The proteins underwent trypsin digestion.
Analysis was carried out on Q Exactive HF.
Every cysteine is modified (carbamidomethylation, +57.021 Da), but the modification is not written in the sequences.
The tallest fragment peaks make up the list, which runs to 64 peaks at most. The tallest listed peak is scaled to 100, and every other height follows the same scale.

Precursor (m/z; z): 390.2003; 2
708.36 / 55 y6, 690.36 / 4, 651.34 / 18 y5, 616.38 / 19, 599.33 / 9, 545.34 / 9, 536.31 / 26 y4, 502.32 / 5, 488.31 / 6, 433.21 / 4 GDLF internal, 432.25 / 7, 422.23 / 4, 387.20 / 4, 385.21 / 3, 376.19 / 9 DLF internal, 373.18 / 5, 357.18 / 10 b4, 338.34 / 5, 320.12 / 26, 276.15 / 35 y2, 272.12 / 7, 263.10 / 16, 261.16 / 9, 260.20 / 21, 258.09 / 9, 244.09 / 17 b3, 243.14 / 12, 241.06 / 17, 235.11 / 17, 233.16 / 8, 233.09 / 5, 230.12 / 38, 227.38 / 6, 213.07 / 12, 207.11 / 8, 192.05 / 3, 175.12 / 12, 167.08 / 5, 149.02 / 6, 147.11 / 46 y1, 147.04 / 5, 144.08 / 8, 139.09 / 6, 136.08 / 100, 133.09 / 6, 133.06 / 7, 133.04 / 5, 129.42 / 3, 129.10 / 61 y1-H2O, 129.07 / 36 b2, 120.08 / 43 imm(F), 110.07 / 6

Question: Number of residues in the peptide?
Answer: Residue count: 7.

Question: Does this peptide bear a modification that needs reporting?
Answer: None to report.

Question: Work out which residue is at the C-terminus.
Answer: The residue is lysine (K).

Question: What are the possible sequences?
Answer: AGDLFEK
Confidence in the match: 99%
Other contenders: none

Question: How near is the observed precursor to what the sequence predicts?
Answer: The calculated m/z equals 390.2003; accordingly, the error equals -0.1 ppm.